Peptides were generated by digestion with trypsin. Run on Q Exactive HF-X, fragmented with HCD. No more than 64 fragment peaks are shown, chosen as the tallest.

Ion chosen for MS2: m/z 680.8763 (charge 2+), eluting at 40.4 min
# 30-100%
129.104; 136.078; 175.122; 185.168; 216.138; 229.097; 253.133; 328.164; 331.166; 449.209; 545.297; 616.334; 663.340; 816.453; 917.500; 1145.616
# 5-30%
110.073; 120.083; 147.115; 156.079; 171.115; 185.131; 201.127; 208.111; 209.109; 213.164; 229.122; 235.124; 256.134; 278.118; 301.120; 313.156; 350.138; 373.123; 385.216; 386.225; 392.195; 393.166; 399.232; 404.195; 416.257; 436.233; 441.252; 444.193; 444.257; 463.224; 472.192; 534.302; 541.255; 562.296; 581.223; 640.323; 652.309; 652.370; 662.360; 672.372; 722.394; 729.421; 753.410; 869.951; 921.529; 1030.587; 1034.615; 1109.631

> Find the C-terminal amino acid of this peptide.
Arginine, written R.

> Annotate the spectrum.
175.122: y1
616.334: y6
729.421: y7
917.500: y9
1030.587: y10
1145.616: y11
216.138: b2
331.166: b3
444.257: b4
545.297: b5
816.453: b8
313.156: b3-H2O
416.257: a4

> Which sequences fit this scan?
SKDITSIAPAMAR
Match confidence: 0.99

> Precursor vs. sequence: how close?
By calculation the m/z is 680.8663, which means an error of +14.7 ppm.

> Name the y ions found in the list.
y1, y6, y7, y9, y10 and y11.

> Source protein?
Pyruvate carboxylase (CNY62_02285, A0A1D2LTM3, Brochothrix thermosphacta), residues 553 to 565; it is shared, with other genes numbering 1.

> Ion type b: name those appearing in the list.
b2, b3, b4, b5 and b8.